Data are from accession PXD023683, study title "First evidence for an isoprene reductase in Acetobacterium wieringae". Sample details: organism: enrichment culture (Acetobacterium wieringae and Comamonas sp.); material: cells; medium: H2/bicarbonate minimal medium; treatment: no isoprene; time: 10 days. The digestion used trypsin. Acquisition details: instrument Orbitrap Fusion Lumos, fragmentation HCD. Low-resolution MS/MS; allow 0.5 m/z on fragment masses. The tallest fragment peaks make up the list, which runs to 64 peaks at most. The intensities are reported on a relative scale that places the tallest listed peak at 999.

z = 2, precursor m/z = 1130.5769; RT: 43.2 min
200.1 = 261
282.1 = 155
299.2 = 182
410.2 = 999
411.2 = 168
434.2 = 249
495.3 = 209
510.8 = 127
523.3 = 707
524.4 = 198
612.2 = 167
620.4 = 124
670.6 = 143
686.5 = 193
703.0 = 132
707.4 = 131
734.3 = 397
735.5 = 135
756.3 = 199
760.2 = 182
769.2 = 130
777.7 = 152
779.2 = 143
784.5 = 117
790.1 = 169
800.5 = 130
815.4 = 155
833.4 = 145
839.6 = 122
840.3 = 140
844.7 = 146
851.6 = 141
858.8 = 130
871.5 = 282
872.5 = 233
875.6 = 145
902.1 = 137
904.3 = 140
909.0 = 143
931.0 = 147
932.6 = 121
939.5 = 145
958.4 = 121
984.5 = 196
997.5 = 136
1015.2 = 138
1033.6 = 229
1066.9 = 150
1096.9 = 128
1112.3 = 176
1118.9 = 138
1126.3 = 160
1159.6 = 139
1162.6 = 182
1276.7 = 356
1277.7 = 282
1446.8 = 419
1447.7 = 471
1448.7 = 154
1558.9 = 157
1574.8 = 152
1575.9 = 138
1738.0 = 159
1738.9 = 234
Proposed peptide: [-17.0265]-QVAQIYQGINESLVNSVDATK
Match probability: 0.99
Formula: C98H158N26O35 | Calculated monoisotopic mass: 2259.1383 Da | Explained intensity: 52% | Cleavages seen: 13 of 20 | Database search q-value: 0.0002 | Measured neutral mass: 2259.139 Da | Residues whose order the peaks leave open: Q1-A3, S12-L13, S16-V17, D18-K21
Interpreted peaks: b4 at 410.2, b5 at 523.3, y14 iso1 at 1447.7, y14 at 1446.8, y7 at 734.3, y12 at 1276.7, y12 iso1 at 1277.7, b8 at 871.5, y4 at 434.2, y10 at 1033.6, a5 at 495.3, b5 iso1 at 524.4, b9 at 984.5, b6 or y13-H2O++ at 686.5, y11 at 1162.6, b4 iso1 at 411.2, y16 at 1738.0, b3 at 282.1, y8-H2O at 815.4, y15 at 1574.8, y8 at 833.4, y15 iso1 at 1575.9, y7 iso1 at 735.5, y6 at 620.4